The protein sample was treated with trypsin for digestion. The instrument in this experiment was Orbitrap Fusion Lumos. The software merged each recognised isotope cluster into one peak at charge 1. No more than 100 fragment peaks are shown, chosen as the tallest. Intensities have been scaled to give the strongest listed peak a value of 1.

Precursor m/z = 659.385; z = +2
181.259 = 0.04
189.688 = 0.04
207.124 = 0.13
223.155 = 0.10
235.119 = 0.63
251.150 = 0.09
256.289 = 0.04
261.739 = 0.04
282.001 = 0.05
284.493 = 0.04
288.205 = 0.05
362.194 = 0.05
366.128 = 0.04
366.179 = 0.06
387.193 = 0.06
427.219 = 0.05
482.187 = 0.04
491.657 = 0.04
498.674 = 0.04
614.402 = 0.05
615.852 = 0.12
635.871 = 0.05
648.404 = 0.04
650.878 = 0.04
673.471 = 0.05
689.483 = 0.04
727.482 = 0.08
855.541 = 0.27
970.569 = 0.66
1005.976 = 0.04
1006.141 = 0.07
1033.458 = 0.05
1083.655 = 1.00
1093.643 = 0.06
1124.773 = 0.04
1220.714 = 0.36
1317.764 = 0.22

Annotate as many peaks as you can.
mz,ion
288.205,y2 +LR
614.402,y5 +NLV
727.482,y6 +L
855.541,y7 +Q
970.569,y8 +D
1083.655,y9 +L
1220.714,y10 +H
235.119,b2 +PH
207.124,a2
650.878,parent-NH3^2
1317.764,parent
223.155,HL-CO internal
251.150,HL internal
366.179,HLD internal

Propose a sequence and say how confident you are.
PHLDQLNLVLR
How sure: 99%
Other candidates: none